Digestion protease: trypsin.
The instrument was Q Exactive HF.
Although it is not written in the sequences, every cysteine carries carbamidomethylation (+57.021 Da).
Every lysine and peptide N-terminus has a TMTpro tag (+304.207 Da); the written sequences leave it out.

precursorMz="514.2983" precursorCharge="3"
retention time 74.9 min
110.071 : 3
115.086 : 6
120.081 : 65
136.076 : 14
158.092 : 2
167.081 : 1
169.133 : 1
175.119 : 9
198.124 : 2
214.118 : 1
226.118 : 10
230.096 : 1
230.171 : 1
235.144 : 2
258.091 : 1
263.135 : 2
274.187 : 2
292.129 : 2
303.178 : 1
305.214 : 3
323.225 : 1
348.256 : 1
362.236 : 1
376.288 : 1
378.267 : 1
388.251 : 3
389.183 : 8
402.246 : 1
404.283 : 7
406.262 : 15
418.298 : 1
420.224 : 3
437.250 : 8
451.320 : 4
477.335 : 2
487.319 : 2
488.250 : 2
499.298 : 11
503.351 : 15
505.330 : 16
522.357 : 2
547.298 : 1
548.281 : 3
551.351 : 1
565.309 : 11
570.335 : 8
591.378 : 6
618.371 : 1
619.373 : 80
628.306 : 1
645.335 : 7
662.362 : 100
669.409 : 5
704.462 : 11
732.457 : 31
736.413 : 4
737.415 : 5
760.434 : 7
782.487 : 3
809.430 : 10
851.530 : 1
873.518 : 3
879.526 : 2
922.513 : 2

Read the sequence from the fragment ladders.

From precursor m/z 514.2983 and charge 3+, the neutral mass comes to 1539.873 Da.

Starting from water plus a proton (19.018), the y series reads from the C-terminus:
y1 175.119: +156.101 = R
y2 274.187: +99.068 = V
y3 437.250: +163.063 = Y
y4 565.309: +128.059 = Q
y5 662.362: +97.053 = P
y6 809.430: +147.068 = F
y7 922.513: +113.083 = L/I
Remainder from the last y ion to MH+: 618.37 = a gap of unknown composition

b series (read from the N-terminus; start 1.007, a proton):
b1 406.262: +405.255 = T with the terminal +304.21
b2 505.330: +99.068 = V
b3 619.373: +114.043 = N
b4 732.457: +113.084 = L/I
b5 879.526: +147.069 = F

The matching sequence is TVNLFPQYVR, which has a calculated mass of 1539.873 Da. Caveat: nothing in these steps tells L from I.

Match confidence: 99%
What each peak is:
y1: 175.119
y2: 274.187
y3: 437.250
y4: 565.309
y5: 662.362
y6: 809.430
y7: 922.513
b1: 406.262
b2: 505.330
b3: 619.373
b4: 732.457
b5: 879.526
y1-NH3: 158.092
y3-NH3: 420.224
y4-H2O: 547.298
y4-NH3: 548.281
y5-NH3: 645.335
b2-H2O: 487.319
a1: 378.267
a2: 477.335
a3: 591.378
a4: 704.462
a5: 851.530
int(PQ-CO): 198.124
int(VN): 214.118
int(PQ): 226.118
int(QY): 292.129
int(PQY): 389.183
int(PQYV): 488.250
F immonium: 120.081
Y immonium: 136.076
whole tag: 305.214